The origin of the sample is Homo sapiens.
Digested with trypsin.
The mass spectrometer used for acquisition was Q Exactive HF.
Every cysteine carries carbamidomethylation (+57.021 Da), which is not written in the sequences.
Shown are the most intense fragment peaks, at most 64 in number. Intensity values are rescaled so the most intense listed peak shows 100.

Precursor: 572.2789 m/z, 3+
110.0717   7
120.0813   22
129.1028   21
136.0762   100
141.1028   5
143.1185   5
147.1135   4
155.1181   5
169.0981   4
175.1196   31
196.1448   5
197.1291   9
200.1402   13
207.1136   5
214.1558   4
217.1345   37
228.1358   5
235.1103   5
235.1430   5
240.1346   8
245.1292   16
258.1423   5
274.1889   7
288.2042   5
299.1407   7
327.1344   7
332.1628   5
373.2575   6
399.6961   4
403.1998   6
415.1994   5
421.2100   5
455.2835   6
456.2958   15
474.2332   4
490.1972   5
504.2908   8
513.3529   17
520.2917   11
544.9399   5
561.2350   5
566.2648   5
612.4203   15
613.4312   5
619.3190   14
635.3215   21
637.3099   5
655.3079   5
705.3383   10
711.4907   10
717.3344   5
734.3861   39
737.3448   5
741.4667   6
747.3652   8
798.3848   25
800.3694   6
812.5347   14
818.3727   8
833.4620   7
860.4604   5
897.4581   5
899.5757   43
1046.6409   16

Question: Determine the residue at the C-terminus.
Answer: R = arginine.

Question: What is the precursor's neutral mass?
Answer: Subtract 1.00728 from the m/z and multiply the result by 3: 1713.815 Da.

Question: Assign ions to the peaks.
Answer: y1 at 175.1196, y2 at 274.1889, y3 at 373.2575, y4 at 520.2917, y5 at 635.3215, y6 at 798.3848, y6++ at 399.6961, y7 at 897.4581, b3 at 421.2100, b6 at 818.3727, y4-CH4SO at 456.2958, y6-CH4SO at 734.3861, b2-H2O at 240.1346, b3-H2O at 403.1998, b6-H2O at 800.3694, internal YYY at 490.1972, internal YYYA at 561.2350, Imm-Y at 136.0762

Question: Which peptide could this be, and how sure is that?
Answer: EKYYYAVYDM(ox)VVR
ID confidence: near certain